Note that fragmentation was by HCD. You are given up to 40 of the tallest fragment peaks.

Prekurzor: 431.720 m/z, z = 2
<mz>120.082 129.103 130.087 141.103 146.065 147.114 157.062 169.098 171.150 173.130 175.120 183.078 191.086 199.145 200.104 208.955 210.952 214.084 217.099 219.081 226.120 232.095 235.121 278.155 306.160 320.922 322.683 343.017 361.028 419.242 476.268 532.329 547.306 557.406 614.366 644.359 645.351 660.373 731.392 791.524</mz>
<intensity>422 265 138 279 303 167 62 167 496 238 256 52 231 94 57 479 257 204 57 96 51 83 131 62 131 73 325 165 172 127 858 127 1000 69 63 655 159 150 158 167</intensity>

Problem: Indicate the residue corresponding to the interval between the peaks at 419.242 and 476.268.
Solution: The spacing of 57.026 matches glycine (G), whose residue mass is 57.021.

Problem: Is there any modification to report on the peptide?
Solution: No modifications to list.

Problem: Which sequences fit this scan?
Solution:
  MSPAGMLR | very strong

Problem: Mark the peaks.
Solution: 141.103 = internal-PA-CO, 169.098 = internal-PA, 175.120 = y1, 191.086 = a2, 219.081 = b2, 226.120 = internal-PAG, 322.683 = y6++, 419.242 = y3, 476.268 = y4, 547.306 = y5, 644.359 = y6, 731.392 = y7

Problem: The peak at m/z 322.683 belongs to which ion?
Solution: m/z 322.683 represents y6++, namely the last 6 residues (PAGMLR), charge 2+.

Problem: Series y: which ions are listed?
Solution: y1, y3, y4, y5, y6 and y7.